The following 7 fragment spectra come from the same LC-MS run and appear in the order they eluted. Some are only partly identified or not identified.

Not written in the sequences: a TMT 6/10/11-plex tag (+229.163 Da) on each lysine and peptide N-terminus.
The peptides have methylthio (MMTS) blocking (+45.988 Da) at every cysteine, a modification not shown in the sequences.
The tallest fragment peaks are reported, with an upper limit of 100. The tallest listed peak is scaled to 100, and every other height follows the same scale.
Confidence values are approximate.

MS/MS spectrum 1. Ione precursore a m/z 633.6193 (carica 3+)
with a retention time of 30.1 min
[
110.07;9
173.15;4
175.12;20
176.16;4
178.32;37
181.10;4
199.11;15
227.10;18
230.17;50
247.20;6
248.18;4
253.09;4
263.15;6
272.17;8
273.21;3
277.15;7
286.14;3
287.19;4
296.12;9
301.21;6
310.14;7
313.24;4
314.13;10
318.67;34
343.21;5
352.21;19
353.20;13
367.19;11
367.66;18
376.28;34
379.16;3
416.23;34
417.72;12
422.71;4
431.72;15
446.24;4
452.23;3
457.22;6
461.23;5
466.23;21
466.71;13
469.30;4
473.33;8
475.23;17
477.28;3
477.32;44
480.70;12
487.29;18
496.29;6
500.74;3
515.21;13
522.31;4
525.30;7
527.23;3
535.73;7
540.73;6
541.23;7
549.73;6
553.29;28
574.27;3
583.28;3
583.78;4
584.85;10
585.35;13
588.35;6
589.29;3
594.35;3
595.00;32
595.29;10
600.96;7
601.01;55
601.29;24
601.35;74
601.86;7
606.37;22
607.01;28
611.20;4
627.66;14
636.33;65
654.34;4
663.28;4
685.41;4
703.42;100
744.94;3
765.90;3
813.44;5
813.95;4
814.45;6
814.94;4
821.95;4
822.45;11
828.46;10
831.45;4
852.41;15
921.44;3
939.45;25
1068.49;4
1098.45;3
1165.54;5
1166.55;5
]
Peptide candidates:
1. AN[+0.9840]HT[+79.9663]PESCPETK - 0.90
Error: +0.2 ppm
Explained intensity: 54%
Cleavages seen: 11 of 11
From protein: Titin (Ttn, A2ASS6)
Residues whose order the peaks leave open: none
Fragment matches: y4+ 703.42, b4-H3PO4+ 636.33, intact tag 230.17, y2+ 477.32, b2+ 416.23, b4-H3PO4++ 318.67, y1+ 376.28, b3+ 553.29, y6+ 939.45, y3+ 606.37, y4++ 352.21, b4++ 367.66, internal PE 227.10, b7-H3PO4++ 475.23, b6-H3PO4++ 431.72, internal PE-CO 199.11, y5+ 852.41, b7-H2O++ 515.21, b6++ 480.70, b5-H3PO4++ 367.19, internal PES 314.13, H immonium 110.07, internal PES-H2O 296.12, precursor-H3PO4+++ 600.96, b3++ 277.15, a3+ 525.30, b1+ 301.21, b8-H3PO4++ 549.73, y3-H2O+ 588.35, y4-H2O++ 343.21, y8+ M+1 1166.55, y8+ 1165.54, y7+ 1068.49, y8++ M+1 583.78, y4-H2O+ 685.41, internal N[+0.9840]H 253.09, a1+ 273.21, b8-H3PO4+ 1098.45, y8++ 583.28, y6-H2O+ 921.44, y8-H2O++ 574.27

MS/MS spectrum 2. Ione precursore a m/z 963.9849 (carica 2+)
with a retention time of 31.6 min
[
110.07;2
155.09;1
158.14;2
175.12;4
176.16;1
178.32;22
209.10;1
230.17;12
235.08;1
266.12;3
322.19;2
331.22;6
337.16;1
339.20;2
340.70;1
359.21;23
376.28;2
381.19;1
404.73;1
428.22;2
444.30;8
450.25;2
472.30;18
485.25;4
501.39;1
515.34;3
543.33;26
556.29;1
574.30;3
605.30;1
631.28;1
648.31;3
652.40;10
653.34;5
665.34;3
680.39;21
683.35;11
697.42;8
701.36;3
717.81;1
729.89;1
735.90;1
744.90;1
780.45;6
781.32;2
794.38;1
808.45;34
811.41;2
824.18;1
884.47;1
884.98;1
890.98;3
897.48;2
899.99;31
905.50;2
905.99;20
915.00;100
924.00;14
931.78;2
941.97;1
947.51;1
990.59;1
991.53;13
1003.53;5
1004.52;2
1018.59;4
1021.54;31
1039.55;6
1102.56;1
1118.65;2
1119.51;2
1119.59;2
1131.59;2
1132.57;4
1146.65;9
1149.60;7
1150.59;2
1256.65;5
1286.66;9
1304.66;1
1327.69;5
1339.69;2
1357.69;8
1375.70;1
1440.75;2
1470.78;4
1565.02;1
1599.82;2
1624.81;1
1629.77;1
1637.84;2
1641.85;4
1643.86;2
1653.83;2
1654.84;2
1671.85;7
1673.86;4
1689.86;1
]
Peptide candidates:
1. EIAHQPLQPTGPSS[+79.9663]R - 0.55
2. EIAHQPLQPTGPS[+79.9663]SR - 0.45
From protein: Histidine-rich calcium-binding protein (Hrc, Q9WVE4)
Fragment matches, assuming the first: precursor-H3PO4++ 915.00, b5+ 808.45, y10-H3PO4+ 1021.54, b3+ 543.33, b1+ 359.21, b4+ 680.39, b2+ 472.30, intact tag 230.17, y7-H3PO4+ 683.35, a4+ 652.40, y12-H3PO4+ 1286.66, b8+ 1146.65, y13-H3PO4+ 1357.69, a2+ 444.30, y11-H3PO4+ 1149.60, a5+ 780.45, a1+ 331.22, b7+ 1018.59, y1+ 175.12, y5-H3PO4+ 485.25, y14-H3PO4+ 1470.78, internal HQ 266.12, a3+ 515.34, y4-H3PO4+ 428.22, y7+ 781.32, a8+ 1118.65, internal QPL 339.20, internal IAH 322.19, y10+ 1119.51, b6+ 905.50, y8-H3PO4+ 811.41, H immonium 110.07, internal IAHQ 450.25, a7+ 990.59, internal AHQ 337.16, y14-H3PO4++ 735.90, internal AH 209.10

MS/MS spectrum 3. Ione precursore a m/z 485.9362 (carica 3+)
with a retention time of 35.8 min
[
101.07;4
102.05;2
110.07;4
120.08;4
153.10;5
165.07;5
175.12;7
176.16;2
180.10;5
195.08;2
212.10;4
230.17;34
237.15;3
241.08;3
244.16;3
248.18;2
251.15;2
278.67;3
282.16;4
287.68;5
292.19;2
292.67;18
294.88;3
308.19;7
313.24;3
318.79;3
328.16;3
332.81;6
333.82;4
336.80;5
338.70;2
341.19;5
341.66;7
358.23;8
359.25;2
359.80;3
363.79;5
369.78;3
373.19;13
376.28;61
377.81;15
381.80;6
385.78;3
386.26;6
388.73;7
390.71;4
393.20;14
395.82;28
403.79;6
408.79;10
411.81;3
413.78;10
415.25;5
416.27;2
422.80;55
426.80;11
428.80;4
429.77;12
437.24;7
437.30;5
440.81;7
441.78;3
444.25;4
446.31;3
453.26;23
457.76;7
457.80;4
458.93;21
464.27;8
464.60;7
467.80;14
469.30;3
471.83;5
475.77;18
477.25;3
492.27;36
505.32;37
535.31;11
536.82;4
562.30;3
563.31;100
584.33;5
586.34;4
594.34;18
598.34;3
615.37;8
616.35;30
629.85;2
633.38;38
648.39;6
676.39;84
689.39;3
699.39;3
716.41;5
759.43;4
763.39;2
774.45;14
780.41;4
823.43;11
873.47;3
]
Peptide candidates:
1. M[+31.9898]VALM[+15.9949]QEK - 0.90
Error: -0.8 ppm
Explained intensity: 50%
Cleavages seen: 7 of 7
Residues whose order the peaks leave open: none
Fragment matches: b3+ 563.31, b4+ 676.39, y1+ 376.28, y3+ 633.38, y2+ 505.32, b2+ 492.27, intact tag 230.17, y3-NH3+ 616.35, b1+ 393.20, a3+ 535.31, b5+ 823.43, a2+ 464.27, y3-H2O+ 615.37, y3-H2O++ 308.19, precursor-CH4SO+++ 464.60, a4+ 648.39, y4-CH4SO+ 716.41, Q immonium 101.07, y4+ 780.41, b5-CH4SO+ 759.43, y4++ 390.71, y2-H2O++ 244.16, E immonium 102.05, y4-NH3+ 763.39, y1-NH3+ 359.25

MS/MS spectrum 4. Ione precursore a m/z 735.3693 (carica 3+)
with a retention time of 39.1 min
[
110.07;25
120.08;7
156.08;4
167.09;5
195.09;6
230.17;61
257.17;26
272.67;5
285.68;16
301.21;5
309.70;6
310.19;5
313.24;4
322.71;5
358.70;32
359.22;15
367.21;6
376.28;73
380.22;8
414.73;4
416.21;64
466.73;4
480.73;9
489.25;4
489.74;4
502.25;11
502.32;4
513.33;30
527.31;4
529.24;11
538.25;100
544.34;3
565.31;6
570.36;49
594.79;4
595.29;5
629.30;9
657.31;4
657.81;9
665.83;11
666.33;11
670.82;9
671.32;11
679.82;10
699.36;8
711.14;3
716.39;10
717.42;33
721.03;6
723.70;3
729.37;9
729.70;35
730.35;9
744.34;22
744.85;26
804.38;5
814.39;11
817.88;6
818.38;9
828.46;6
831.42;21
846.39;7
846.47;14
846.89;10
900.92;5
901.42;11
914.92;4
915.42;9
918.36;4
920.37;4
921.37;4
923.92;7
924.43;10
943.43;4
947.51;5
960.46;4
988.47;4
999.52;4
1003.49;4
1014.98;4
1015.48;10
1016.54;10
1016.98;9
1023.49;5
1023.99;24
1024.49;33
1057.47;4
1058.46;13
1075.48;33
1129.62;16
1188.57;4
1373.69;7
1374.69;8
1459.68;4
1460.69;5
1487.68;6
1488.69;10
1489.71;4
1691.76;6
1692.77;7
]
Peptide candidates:
1. ASRGDDEDIS[-18.0106]TEFGHK - 0.90
Error: -2.3 ppm
Explained intensity: 79%
Cleavages seen: 13 of 15
From protein: Histidine-rich calcium-binding protein (Hrc, Q9WVE4)
Residues whose order the peaks leave open: S2-R3, G4-D5
Fragment matches: b8++ 538.25, y1+ 376.28, b6++ 416.21, intact tag 230.17, y3+ 570.36, precursor-NH3+++ 729.70, y4+ 717.42, b8+ 1075.48, b5++ 358.70, y2+ 513.33, b12++ M+1 744.85, y2++ 257.17, H immonium 110.07, b12++ 744.34, b6+ 831.42, y8+ 1129.62, y3++ 285.68, y4++ 359.22, y5+ 846.47, b8-NH3+ 1058.46, b6-NH3+ 814.39, b8-H2O++ 529.24, b11-H2O++ M+1 671.32, b5+ 716.39, y7+ 1016.54, b11++ 679.82, b12+ M+1 1488.69, b14++ M+1 846.89, b11-H2O++ 670.82, b13++ M+1 818.38, b10++ 629.30, precursor-H2O+++ 729.37, b7++ 480.73, b15++ M+1 915.42, y10+ M+1 1374.69, b5-NH3+ 699.36, b14+ M+1 1692.77, F immonium 120.08, y10+ 1373.69, b14++ 846.39, y8++ 565.31, b14+ 1691.76, b13++ 817.88, y5-H2O+ 828.46, b12+ 1487.68, internal GH 195.09, a12+ M+1 1460.69, b1+ 301.21, b3++ 272.67, y6+ 947.51, b9++ M+1 595.29, internal GH-CO 167.09, a12+ 1459.68, b9++ 594.79, y5-H2O++ 414.73, b7-NH3+ 943.43, b15++ 914.92, b7+ 960.46, b9+ 1188.57, b8-H2O+ 1057.47, y7-NH3+ 999.52, b3-NH3+ 527.31, b3+ 544.34

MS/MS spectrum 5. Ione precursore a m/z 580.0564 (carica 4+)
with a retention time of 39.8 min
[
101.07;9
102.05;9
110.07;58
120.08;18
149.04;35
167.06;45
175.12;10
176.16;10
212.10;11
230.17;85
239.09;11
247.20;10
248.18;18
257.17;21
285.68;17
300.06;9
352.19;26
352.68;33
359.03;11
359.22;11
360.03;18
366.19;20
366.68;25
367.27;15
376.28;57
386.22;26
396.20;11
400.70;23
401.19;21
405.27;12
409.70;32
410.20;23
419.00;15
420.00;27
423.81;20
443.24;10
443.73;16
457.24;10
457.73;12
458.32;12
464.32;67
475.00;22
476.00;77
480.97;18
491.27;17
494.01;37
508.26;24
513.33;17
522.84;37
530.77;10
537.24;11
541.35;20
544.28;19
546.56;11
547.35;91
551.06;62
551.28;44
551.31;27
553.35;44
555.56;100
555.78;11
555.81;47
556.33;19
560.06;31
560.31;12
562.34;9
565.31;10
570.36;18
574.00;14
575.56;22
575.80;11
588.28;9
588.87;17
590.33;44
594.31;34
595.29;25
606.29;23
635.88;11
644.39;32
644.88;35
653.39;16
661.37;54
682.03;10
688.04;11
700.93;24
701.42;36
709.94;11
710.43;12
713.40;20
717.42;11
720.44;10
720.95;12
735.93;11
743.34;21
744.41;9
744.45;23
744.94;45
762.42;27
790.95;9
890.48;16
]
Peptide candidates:
1. YN[+0.9840]SHS[+79.9663]LENESIKK - 0.90
Error: -0.3 ppm
Explained intensity: 32%
Cleavages seen: 9 of 12
Residues whose order the peaks leave open: Y1-N2, N8-S10
Fragment matches: precursor-H3PO4++++ 555.56, intact tag 230.17, H immonium 110.07, y1+ 376.28, precursor-H3PO4++++ M+1 555.81, y5-H2O++ 522.84, y8-NH3++ 701.42, y7-NH3++ 644.88, y7-H2O++ 644.39, b4++ 366.68, b3+ 595.29, y8-H2O++ 700.93, b2+ 508.26, y9-H3PO4++ 744.45, precursor-H2O++++ 575.56, b5-H3PO4++ 401.19, y3++ 423.81, y6++ 588.87, y7++ 653.39, y2++ 367.27, y4-H2O++ 458.32, b6-H3PO4++ 457.73, y8++ M+1 710.43, precursor-NH3++++ 575.80, y8++ 709.94, E immonium 102.05

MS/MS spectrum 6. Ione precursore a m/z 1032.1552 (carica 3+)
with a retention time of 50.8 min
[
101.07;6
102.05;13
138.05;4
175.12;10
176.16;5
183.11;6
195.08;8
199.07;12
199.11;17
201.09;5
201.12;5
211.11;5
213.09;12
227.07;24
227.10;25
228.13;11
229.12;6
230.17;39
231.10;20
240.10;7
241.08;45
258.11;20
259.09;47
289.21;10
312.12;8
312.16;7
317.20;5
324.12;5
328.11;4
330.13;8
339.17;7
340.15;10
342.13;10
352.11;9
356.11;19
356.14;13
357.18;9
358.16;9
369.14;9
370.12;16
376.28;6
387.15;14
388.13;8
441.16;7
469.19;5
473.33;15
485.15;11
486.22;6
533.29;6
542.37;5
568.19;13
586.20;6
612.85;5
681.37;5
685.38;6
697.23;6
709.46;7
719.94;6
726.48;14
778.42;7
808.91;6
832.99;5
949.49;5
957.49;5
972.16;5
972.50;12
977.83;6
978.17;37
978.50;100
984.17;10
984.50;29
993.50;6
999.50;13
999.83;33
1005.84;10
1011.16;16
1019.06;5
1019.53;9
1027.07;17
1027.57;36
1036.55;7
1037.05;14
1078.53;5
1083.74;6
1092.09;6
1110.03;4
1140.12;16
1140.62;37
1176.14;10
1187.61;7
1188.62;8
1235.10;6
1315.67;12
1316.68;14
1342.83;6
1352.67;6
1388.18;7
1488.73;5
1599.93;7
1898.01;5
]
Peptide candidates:
1. SFS[+79.9663]M[+15.9949]QDLTTIRGDGAPAPSGPPPPGTGR picked at isotope +2 - 0.45
2. SFS[+79.9663]M[+15.9949]Q[+0.9840]DLTTIRGDGAPAPSGPPPPGTGR picked at isotope +1 - 0.20
3. anything else - 0.35
Fragment matches, assuming the first: intact tag 230.17, y22++ M+1 1037.05, y15+ M+1 1316.68, y15+ 1315.67, y1+ 175.12, a1+ 289.21, y11+ 1019.53, y13+ M+1 1188.62, y8+ 778.42, y22++ 1036.55, y13+ 1187.61, Q immonium 101.07, b3-H3PO4+ 533.29, b1+ 317.20, y7+ 681.37

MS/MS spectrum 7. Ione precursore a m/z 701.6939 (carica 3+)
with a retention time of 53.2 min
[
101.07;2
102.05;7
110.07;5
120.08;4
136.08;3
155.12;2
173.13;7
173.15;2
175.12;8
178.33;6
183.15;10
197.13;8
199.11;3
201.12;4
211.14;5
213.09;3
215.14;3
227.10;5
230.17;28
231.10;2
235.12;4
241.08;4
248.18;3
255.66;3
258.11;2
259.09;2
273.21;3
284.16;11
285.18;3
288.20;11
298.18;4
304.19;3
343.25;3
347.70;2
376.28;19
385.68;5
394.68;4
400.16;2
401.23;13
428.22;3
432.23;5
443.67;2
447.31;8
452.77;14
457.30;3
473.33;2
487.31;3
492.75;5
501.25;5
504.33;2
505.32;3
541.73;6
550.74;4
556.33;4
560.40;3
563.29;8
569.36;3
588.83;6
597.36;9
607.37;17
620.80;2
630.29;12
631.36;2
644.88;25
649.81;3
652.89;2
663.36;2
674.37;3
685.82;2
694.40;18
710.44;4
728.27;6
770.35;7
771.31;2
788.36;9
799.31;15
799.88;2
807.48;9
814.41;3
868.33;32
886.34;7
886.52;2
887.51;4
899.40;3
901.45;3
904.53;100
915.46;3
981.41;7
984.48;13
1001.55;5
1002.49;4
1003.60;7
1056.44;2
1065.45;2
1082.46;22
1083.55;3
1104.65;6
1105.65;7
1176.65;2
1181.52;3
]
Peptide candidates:
1. SDS[+79.9663]Q[+0.9840]ASLTVPLSPHVVR - 0.90
Error: -0.6 ppm
Explained intensity: 59%
Cleavages seen: 12 of 16
From protein: Guanine nucleotide exchange protein SMCR8 (Smcr8, Q3UMB5)
Residues whose order the peaks leave open: S1-D2, S3-Q4, H14-V16
Fragment matches: y8+ 904.53, b6-H2O+ 868.33, intact tag 230.17, b8-H2O+ 1082.46, y6+ 694.40, y5+ 607.37, b5+ 799.31, y8++ 452.77, b4-H3PO4+ 630.29, internal PL-CO 183.15, y7+ 807.48, b6-H3PO4+ 788.36, y1+ 175.12, internal VP 197.13, y9+ 1003.60, b6+ 886.34, y10+ M+1 1105.65, b7-H2O+ 981.41, internal SL-CO 173.13, b4+ 728.27, y10+ 1104.65, internal PL 211.14, b3-H3PO4+ 501.25, H immonium 110.07, b2+ 432.23, y8-NH3+ 887.51, internal SL 201.12, b8-H3PO4+ 1002.49, internal TVP 298.18, internal PH 235.12, b7-H3PO4+ 901.45, b9-H2O+ 1181.52, y4++ 255.66, internal LT 215.14, y5++ 304.19, y12++ 652.89, y6++ 347.70, internal PLSPHV 631.36, a5+ 771.31, y8-H2O+ 886.52

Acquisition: The biological source of the sample is Mus musculus. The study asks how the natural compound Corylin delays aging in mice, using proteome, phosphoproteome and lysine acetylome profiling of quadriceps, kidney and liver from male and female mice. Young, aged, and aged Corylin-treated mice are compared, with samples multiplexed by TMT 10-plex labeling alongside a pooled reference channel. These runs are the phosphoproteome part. Recorded for this sample: strain: C57BL/6J; material: quadriceps muscle; extract: TiO2 phosphopeptide enrichment (acetyl-lysine flow-through); sex: female; mixed groups: young, aged, aged + Corylin, pooled reference. Cleaved with trypsin. The instrument in this experiment was Orbitrap Fusion Lumos.